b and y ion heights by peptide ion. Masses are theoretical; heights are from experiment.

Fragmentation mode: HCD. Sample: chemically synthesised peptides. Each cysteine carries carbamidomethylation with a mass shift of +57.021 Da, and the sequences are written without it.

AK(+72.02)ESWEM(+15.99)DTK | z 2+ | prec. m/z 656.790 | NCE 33
147.113	768 = y1
248.160	410 = y2
272.160	999 = b2
363.187	173 = y3
401.203	321 = b3
510.223	218 = y4
639.265	237 = y5
825.345	105 = y6
912.377	326 = y7
1041.419	336 = y8

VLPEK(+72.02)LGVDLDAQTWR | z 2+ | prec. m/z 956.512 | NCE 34
175.119	187 = y1
213.160	84 = b2
361.198	63 = y2
462.246	66 = y3
590.305	62 = y4
639.371	55 = b5
661.342	400 = y5
776.369	111 = y6
850.436	46 = y14++
889.453	272 = y7
1004.480	407 = y8
1103.548	147 = y9
1160.569	999 = y10
1273.654	496 = y11
1473.770	155 = y12
1602.812	65 = y13
1699.865	103 = y14

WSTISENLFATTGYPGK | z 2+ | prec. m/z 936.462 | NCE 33
147.113	201 = y1
204.134	142 = y2
274.119	106 = b2
301.187	999 = y3
375.166	99 = b3
464.250	90 = y4
521.272	83 = y5
622.320	115 = y6
723.367	157 = y7
794.404	206 = y8
941.473	272 = y9
1054.557	77 = y10
1168.600	94 = y11
1297.642	72 = y12
1384.674	217 = y13
1497.758	39 = y14
1598.806	36 = y15

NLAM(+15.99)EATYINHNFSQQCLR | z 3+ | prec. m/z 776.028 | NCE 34
175.119	771 = y1
228.134	999 = b2
288.203	244 = y2
299.171	379 = b3
1076.483	108 = b18++

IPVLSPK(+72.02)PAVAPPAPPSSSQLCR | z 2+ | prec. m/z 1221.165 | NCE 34
175.119	264 = y1
211.144	587 = b2
310.213	999 = b3
423.297	244 = b4
510.329	445 = b5
607.381	63 = b6
807.497	373 = b7
1074.656	95 = b10
1145.693	146 = b11

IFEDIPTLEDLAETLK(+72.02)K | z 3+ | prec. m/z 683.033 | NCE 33
147.113	204 = y1
261.160	486 = b2
347.229	667 = y2
390.202	82 = b3
460.313	256 = y3
505.229	695 = b4
561.361	520 = y4
616.343	24 = y10++
618.313	414 = b5
690.403	562 = y5
715.393	77 = y12++
761.440	999 = y6
816.414	108 = b7
874.524	205 = y7
929.498	68 = b8
989.551	316 = y8
1118.594	292 = y9
1173.567	103 = b10
1231.678	105 = y10
1332.726	44 = y11
1429.778	76 = y12

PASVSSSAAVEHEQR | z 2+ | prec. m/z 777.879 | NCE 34
169.097	396 = b2
175.119	65 = y1
256.129	551 = b3
303.178	205 = y2
355.198	115 = b4
432.220	73 = y3
442.230	74 = b5
557.268	28 = y10++
569.279	294 = y4
600.784	56 = y11++
650.318	21 = y12++
693.834	91 = y13++
698.322	226 = y5
729.353	27 = y14++
758.368	34 = b9
797.390	203 = y6
868.427	375 = y7
939.464	287 = y8
1026.496	353 = y9
1113.528	513 = y10
1200.560	999 = y11
1252.580	43 = b13
1299.629	182 = y12
1386.661	266 = y13
1457.698	97 = y14

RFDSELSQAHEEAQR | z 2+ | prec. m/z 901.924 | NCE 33
175.119	479 = y1
304.177	58 = b2
374.215	376 = y3
419.204	999 = b3
503.257	231 = y4
586.278	117 = b10++
632.300	54 = y5
635.278	162 = b5
650.799	192 = b11++
715.321	176 = b12++
748.362	83 = b6
750.340	52 = y13++
750.839	162 = b13++
769.359	145 = y6
814.869	160 = b14++
823.874	122 = y14++
840.396	128 = y7
963.453	127 = b8
968.454	51 = y8
1034.490	148 = b9
1055.486	172 = y9
1168.571	252 = y10
1171.549	127 = b10
1300.592	205 = b11
1384.645	858 = y12
1429.634	177 = b12
1499.672	108 = y13
1500.671	124 = b13
1628.730	222 = b14
1646.740	222 = y14

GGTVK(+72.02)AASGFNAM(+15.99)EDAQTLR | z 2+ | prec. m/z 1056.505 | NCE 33
175.119	455 = y1
216.098	411 = b3
288.203	141 = y2
315.166	328 = b4
389.251	278 = y3
515.282	160 = b5
517.309	180 = y4
586.320	150 = b6
588.346	999 = y5
703.373	202 = y6
832.416	251 = y7
979.451	225 = y8
1050.488	169 = y9
1164.531	271 = y10
1311.600	196 = y11
1368.621	542 = y12
1455.653	609 = y13
1526.690	580 = y14
1597.728	566 = y15
1797.844	111 = y16

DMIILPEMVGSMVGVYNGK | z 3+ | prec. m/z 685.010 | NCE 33
147.113	39 = y1
204.134	164 = y2
247.075	952 = b2
318.177	305 = y3
360.159	879 = b3
368.703	15 = y7++
473.243	459 = b4
481.241	507 = y4
580.309	147 = y5
586.327	165 = b5
621.305	29 = y12++
637.330	999 = y6
683.380	45 = b6
734.352	95 = y14++
736.399	468 = y7
790.894	21 = y15++
812.422	51 = b7
867.439	132 = y8
943.463	50 = b8
954.471	130 = y9
1011.493	564 = y10
1042.531	20 = b9
1099.553	9 = b10
1110.561	166 = y11
1186.585	13 = b11
1241.602	115 = y12
1370.644	49 = y13
1467.697	61 = y14
1580.781	5 = y15